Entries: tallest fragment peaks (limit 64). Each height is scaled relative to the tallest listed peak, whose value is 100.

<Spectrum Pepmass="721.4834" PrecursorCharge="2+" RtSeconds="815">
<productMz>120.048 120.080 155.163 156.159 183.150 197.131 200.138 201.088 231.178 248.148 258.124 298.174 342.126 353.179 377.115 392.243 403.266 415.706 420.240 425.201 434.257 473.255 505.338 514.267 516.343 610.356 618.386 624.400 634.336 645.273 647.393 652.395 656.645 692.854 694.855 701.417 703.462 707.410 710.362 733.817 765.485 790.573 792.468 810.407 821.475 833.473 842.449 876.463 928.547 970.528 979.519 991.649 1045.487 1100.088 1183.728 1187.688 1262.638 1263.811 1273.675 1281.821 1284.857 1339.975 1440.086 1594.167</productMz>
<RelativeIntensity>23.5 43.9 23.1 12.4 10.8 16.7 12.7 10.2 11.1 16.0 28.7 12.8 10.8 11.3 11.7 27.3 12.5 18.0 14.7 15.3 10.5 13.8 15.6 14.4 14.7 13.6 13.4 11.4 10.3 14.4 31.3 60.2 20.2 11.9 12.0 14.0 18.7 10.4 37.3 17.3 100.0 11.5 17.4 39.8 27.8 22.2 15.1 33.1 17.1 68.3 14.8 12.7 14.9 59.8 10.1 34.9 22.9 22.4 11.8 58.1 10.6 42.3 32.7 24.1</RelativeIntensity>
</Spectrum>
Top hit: [TMTpro]-SLFLIIK[TMTpro], probability 0.45; else [TMTpro]-SLFILLK[TMTpro], probability 0.45
Annotated peaks for the first candidate:
mz,ion
120.080,immonium F
392.243,b1
505.338,b2
624.400,a3
652.395,b3
765.485,b4
790.573,y4
991.649,b6

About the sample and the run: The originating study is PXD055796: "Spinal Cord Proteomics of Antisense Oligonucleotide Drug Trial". This one is from Homo sapiens. Recorded for this sample: run type: fraction series; material: spinal cord tissue; extract: high-pH reversed-phase peptide fraction; fraction: 58. The enzyme used for digestion was trypsin. The instrument in this experiment was Orbitrap Astral; ions were fragmented by HCD.